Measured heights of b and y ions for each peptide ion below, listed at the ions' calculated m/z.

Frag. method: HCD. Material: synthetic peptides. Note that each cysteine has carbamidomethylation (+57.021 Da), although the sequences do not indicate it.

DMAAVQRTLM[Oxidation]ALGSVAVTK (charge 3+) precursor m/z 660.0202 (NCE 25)
BEGIN PEAKS
(147.113,5) y1+
(247.075,37) b2+
(248.160,8) y2+
(318.112,39) b3+
(347.229,3) y3+
(386.692,1) b7++
(387.740,2) y8++
(389.149,34) b4+
(418.266,4) y4+
(437.216,5) b8++
(488.217,17) b5+
(493.758,3) b9++
(496.776,8) y10++
(517.334,4) y5+
(553.318,3) y11++
(567.276,38) b10++
(602.794,68) b11++
(604.366,10) y6+
(659.336,18) b12++
(661.388,100) y7+
(681.892,14) y13++
(687.847,4) b13++
(731.363,2) b14++
(745.922,54) y14++
(772.377,4) b7+
(774.472,10) y8+
(795.456,62) y15++
(816.416,3) b16++
(830.974,58) y16++
(845.509,13) y9+
(866.493,66) y17++
(873.425,4) b8+
(916.474,5) b18++
(986.509,5) b9+
(992.544,9) y10+
(1204.581,3) b11+
END PEAKS

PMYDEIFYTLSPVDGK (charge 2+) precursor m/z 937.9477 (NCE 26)
BEGIN PEAKS
(147.113,17) y1+
(204.134,22) y2+
(229.101,51) b2+
(319.161,28) y3+
(392.164,26) b3+
(507.191,45) b4+
(515.282,70) y5+
(602.314,61) y6+
(636.233,61) b5+
(715.398,27) y7+
(749.317,55) b6+
(816.446,64) y8+
(896.386,29) b7+
(979.509,68) y9+
(1059.449,17) b8+
(1126.578,100) y10+
(1239.662,38) y11+
(1368.705,9) y12+
(1483.731,7) y13+
(1646.795,17) y14+
END PEAKS

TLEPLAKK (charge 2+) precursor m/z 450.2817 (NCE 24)
BEGIN PEAKS
(147.113,6) y1+
(215.139,83) b2+
(275.208,4) y2+
(278.694,4) y5++
(343.216,4) y6++
(344.182,23) b3+
(346.245,4) y3+
(399.758,9) y7++
(441.234,2) b4+
(459.329,2) y4+
(554.318,1) b5+
(556.382,100) y5+
(625.356,2) b6+
(685.424,98) y6+
(753.451,1) b7+
(798.508,5) y7+
END PEAKS

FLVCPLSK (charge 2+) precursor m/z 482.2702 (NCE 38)
BEGIN PEAKS
(147.113,10) y1+
(234.145,30) y2+
(261.160,27) b2+
(302.660,2) y5++
(347.229,8) y3+
(444.282,100) y4+
(604.312,37) y5+
(703.381,40) y6+
(816.465,11) y7+
END PEAKS

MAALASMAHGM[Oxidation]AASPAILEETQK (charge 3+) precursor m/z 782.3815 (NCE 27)
BEGIN PEAKS
(147.113,11) y1+
(203.085,48) b2+
(274.122,100) b3+
(376.219,8) y3+
(387.206,17) b4+
(458.243,6) b5+
(505.262,8) y4+
(514.785,36) y9++
(558.301,7) y10++
(580.256,7) b12++
(634.304,10) y5+
(659.291,8) b14++
(747.388,27) y6+
(799.896,13) y15++
(835.414,11) y16++
(860.472,18) y7+
(900.935,10) y17++
(931.509,7) y8+
(941.433,6) b10+
(944.451,54) y18++
(979.969,87) y19++
(1028.562,45) y9+
(1036.511,49) y20++
(1072.030,52) y21++
(1107.548,29) y22++
(1115.594,24) y10+
(1230.543,7) b13+
(1317.575,8) b14+
(1461.725,6) y14+
END PEAKS

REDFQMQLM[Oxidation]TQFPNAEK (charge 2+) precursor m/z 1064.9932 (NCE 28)
BEGIN PEAKS
(147.113,3) y1+
(276.155,4) y2+
(347.193,10) y3+
(401.178,24) b3+
(541.253,6) y9++
(548.246,5) b4+
(558.288,100) y5+
(676.305,11) b5+
(705.357,30) y6+
(786.353,5) b12++
(807.345,14) b6+
(833.415,3) y7+
(927.419,11) b15++
(934.463,17) y8+
(935.404,24) b7+
(991.940,6) b16++
(1048.488,22) b8+
(1195.523,14) b9+
(1296.571,4) b10+
(1322.641,4) y11+
(1424.630,16) b11+
(1571.698,34) b12+
END PEAKS

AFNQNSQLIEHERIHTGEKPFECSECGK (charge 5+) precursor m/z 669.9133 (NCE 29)
BEGIN PEAKS
(147.113,18) y1+
(204.134,25) y2+
(219.113,100) b2+
(333.156,21) b3+
(364.165,32) y3+
(461.214,7) b4+
(493.208,8) y4+
(557.221,57) y9++
(575.257,8) b5+
(580.240,13) y5+
(621.268,10) y10++
(688.647,7) y17+++
(734.334,39) y18+++
(740.270,34) y6+
(764.824,12) y13++
(777.348,71) y19+++
(815.042,56) y20+++
(852.737,39) y21+++
(869.313,17) y7+
(895.423,19) y22+++
(924.434,37) y23+++
(962.448,41) y24+++
(1016.381,12) y8+
(1113.434,42) y9+
END PEAKS